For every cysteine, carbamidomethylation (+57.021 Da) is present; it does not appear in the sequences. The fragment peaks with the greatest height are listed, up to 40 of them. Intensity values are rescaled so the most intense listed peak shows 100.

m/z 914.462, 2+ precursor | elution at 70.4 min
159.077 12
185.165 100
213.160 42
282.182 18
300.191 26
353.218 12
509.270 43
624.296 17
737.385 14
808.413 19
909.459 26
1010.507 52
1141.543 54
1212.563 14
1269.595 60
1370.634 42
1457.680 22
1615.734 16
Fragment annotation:
  185.165 a2
  1269.595 y12
  1141.543 y10
  1010.507 y9
  509.270 y4
  213.160 b2
  1370.634 y13
  300.191 b3
  909.459 y8
  1457.680 y14
  808.413 y7
  282.182 b3-18
  624.296 y5
  1615.734 y16
  1212.563 y11
  737.385 y6
  353.218 b4-18
  159.077 internal SA
What it could be:
1. LVSASTGAMTTALDQAYK (0.99)
PTMs: none; Chemical formula: C78H130N20O28S; Intensity explained: 100%; Cleavages seen: 13 of 17; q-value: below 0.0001; Residues whose order the peaks leave open: L1-V2, Q15-K18

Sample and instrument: The specimen is from Streptococcus mutans serotype C. Peptides were produced with trypsin as the protease. Data were collected on Q Exactive HF.